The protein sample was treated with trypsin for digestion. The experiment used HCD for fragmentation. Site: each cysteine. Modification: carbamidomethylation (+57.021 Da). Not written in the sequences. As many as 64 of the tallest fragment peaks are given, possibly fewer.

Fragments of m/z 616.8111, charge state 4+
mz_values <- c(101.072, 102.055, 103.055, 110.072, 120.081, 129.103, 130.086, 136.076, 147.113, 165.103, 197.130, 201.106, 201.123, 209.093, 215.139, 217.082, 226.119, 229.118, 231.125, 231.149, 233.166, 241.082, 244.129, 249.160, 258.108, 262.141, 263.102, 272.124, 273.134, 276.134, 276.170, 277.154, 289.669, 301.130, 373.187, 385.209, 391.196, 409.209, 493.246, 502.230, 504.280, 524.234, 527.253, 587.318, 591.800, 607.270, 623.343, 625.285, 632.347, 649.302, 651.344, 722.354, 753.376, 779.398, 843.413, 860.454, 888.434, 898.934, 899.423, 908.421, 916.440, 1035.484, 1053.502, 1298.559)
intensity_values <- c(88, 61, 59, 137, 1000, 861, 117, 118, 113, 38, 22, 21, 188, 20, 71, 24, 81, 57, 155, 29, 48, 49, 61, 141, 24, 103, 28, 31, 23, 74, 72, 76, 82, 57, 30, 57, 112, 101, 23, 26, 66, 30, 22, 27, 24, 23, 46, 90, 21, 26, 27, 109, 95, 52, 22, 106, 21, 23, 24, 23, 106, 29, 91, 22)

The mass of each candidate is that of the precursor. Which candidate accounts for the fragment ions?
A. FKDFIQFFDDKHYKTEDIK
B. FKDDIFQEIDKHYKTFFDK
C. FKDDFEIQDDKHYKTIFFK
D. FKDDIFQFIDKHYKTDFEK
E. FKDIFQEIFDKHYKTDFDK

Candidate E. b and y ions matched to peaks: 6 for A, 5 for B, 3 for C, 3 for D and 16 for E.

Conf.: 99%
Ions assigned: y1 147.113, y2 262.141, y3 409.209, y4 524.234, y5 625.285, y6 753.376, y7 916.440, y8 1053.502, y8++ 527.253, y11++ 722.354, y13++ 843.413, b2 276.170, b3 391.196, b4 504.280, b5 651.344, b6 779.398, y1-H2O 129.103, y1-NH3 130.086, y2-H2O 244.129, y5-H2O 607.270, y7-NH3 899.423, y8-H2O 1035.484, y14-NH3++ 898.934, b3-H2O 373.187, int DI-CO 201.123, int TD 217.082, int DI 229.118, int QE 258.108, int FD 263.102, int HY-CO 273.134, int FQ 276.134, int HY 301.130, imm Q 101.072, imm E 102.055, imm H 110.072, imm F 120.081, imm Y 136.076